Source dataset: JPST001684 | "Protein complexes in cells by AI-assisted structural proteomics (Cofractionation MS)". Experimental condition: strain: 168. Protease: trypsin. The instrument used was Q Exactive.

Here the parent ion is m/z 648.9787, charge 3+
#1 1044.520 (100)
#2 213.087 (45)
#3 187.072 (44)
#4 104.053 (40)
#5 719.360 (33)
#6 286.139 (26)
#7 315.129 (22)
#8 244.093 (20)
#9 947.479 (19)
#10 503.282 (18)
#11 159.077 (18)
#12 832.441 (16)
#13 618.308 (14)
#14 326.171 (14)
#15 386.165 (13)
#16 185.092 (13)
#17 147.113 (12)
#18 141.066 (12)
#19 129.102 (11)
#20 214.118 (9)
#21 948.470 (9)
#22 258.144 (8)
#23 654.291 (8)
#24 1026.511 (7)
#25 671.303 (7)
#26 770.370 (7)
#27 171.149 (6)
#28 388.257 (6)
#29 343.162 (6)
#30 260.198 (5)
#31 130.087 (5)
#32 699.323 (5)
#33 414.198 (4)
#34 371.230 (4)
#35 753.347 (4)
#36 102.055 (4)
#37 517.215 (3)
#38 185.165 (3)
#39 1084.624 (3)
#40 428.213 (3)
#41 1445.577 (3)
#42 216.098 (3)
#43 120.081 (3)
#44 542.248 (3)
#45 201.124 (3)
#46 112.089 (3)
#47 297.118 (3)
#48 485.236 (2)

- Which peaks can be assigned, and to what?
  102.06 [imm E], 104.05 [imm M], 129.10 [y1-H2O], 130.09 [y1-NH3], 147.11 [y1], 159.08 [a2], 185.09 [PD-CO internal], 187.07 [b2], 213.09 [PD internal], 214.12 [VN internal], 216.10 [NE-CO internal], 244.09 [NE internal], 258.14 [a3], 260.20 [y2], 286.14 [b3], 297.12 [NEA-H2O internal], 315.13 [NEA internal], 326.17 [PDL internal], 343.16 [VNE internal], 371.23 [y3-NH3], 386.17 [NEAA internal], 388.26 [y3], 414.20 [VNEA internal], 503.28 [y4], 542.25 [PDLTD internal], 618.31 [y5], 699.32 [b7], 719.36 [y6], 753.35 [b8-NH3], 770.37 [b8], 832.44 [y7], 947.48 [y8], 1026.51 [y9-H2O], 1044.52 [y9]

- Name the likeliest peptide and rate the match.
  GEVVNEAAMPDLTDDQLK 0.99

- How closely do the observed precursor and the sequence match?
  Referenced to the computed m/z of 648.9788, the error is -0.2 ppm.